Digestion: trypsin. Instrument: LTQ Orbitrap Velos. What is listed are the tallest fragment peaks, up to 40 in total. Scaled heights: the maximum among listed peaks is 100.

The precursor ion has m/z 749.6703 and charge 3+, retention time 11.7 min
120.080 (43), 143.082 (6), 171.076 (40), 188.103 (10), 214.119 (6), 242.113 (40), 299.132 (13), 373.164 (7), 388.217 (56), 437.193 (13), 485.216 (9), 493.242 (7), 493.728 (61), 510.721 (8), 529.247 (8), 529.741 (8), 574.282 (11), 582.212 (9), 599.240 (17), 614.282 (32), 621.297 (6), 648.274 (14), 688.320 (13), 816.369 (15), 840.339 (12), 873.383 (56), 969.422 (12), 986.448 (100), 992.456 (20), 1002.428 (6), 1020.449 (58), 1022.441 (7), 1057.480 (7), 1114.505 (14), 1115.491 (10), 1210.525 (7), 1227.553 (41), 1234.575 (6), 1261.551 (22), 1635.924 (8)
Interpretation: GEHGPP[Oxidation]GPAGFP[Oxidation]GAP[Oxidation]GQNGEP[Oxidation]GAK, 35% or other, 65%
Measured neutral mass: 2245.989 Da
Fragment ions:
* 120.080 = imm F
* 143.082 = P[Oxidation]G-28 internal
* 171.076 = P[Oxidation]G internal
* 242.113 = P[Oxidation]GA internal
* 299.132 = P[Oxidation]GQ internal
* 373.164 = b8(2+)
* 388.217 = y4
* 437.193 = b10(2+)
* 485.216 = y10-17(2+)
* 493.242 = PP[Oxidation]GPAG internal
* 493.728 = y10(2+)
* 510.721 = b11(2+)
* 529.247 = y11(2+)
* 574.282 = y6
* 599.240 = P[Oxidation]GQNGE internal
* 614.282 = y13(2+)
* 648.274 = b7
* 688.320 = y7
* 816.369 = b9
* 873.383 = b10
* 969.422 = y10-17
* 986.448 = y10
* 992.456 = a11
* 1002.428 = b11-18
* 1020.449 = b11
* 1057.480 = y11
* 1114.505 = y12
* 1115.491 = b12-18
* 1210.525 = y13-17
* 1227.553 = y13
* 1261.551 = b14